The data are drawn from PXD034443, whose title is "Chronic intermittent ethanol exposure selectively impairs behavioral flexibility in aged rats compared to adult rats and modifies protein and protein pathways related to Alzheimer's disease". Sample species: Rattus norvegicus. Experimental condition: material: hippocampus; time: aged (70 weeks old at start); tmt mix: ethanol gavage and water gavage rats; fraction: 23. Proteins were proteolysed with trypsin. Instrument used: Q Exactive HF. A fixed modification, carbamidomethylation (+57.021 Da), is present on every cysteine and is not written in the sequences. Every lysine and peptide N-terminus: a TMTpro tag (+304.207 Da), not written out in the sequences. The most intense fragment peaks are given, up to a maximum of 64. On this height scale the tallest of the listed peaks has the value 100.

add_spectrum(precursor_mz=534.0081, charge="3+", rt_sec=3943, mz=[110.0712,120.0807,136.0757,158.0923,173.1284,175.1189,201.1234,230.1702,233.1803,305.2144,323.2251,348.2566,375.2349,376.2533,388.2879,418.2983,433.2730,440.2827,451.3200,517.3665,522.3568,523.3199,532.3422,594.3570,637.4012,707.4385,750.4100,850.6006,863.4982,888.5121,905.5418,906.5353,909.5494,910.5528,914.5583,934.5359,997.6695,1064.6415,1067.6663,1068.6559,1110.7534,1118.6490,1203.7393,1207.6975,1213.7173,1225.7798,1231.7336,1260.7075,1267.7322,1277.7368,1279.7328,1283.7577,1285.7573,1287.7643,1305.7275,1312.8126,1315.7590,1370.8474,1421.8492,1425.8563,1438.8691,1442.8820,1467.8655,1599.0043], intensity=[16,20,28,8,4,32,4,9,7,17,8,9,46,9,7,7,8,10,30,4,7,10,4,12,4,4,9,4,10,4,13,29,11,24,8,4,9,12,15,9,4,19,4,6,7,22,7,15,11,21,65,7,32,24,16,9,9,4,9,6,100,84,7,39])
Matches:
- KLFLDSLR (confident, 99%)
Modified residues: only the fixed ones
Molecular formula: C62[13C]14H128N14[15N]4O18
Precursor mass error: +1.2 ppm
Intensity explained: 19%
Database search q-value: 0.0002
From protein: Neurofibromin (Nf1, P97526)
Taxon: Rattus norvegicus
Order not shown by the fragments: none
Peaks accounted for:
175.1189 y1
375.2349 y3
750.4100 y6
863.4982 y7
850.6006 b2
997.6695 b3
1110.7534 b4
1225.7798 b5
1312.8126 b6
158.0923 y1-NH3
120.0807 F immonium
305.2144 whole tag